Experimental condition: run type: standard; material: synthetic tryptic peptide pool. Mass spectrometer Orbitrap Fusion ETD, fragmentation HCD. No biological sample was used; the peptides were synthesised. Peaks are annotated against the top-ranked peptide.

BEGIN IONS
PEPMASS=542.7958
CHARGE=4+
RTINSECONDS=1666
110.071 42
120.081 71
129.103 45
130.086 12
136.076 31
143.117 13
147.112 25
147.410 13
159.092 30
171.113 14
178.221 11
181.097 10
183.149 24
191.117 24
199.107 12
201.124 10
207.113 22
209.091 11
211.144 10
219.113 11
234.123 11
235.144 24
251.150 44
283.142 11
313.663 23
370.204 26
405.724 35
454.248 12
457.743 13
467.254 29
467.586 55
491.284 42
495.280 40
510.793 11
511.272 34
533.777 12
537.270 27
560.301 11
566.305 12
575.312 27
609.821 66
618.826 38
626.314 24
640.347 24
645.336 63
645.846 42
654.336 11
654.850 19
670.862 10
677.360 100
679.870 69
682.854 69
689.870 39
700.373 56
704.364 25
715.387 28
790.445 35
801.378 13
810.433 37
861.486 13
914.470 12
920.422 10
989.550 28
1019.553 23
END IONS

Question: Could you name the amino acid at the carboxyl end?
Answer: K = lysine.

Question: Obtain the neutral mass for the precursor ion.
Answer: 2167.154 Da, i.e. (m/z − 1.00728) × 4.

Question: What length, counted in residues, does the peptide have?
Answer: Residues: 19.

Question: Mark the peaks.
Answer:
mz,ion
147.112,y(1) +K
491.284,y(4) +SKE
677.360,y(5) +W
790.445,y(6) +I
861.486,y(7) +A
1019.553,y(9) +SA
679.870,y(12)^2 +PLE
715.387,y(13)^2 +A
251.150,b(2) +LH
626.314,b(5) +HTH
313.663,b(5)^2
370.204,b(6)^2 +I
810.433,b(7) +A
405.724,b(7)^2
454.248,b(8)^2 +P
510.793,b(9)^2 +L
575.312,b(10)^2 +E
618.826,b(11)^2 +S
654.336,b(12)^2 +A
689.870,b(13)^2 +A
129.103,y(1)-18
130.086,y(1)-17
670.862,y(12)-18^2
566.305,b(10)-18^2
609.821,b(11)-18^2
645.336,b(12)-18^2
183.149,internal PL-28
211.144,internal PL
110.071,immonium H
159.092,immonium W
645.846,b(12)-18^2 13C

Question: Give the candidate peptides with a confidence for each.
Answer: LHHTHIAPLESAAIWSKEK 0.99

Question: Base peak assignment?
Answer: m/z 677.360 is labelled y(5), which refers to the last 5 residues (WSKEK), charge 1+.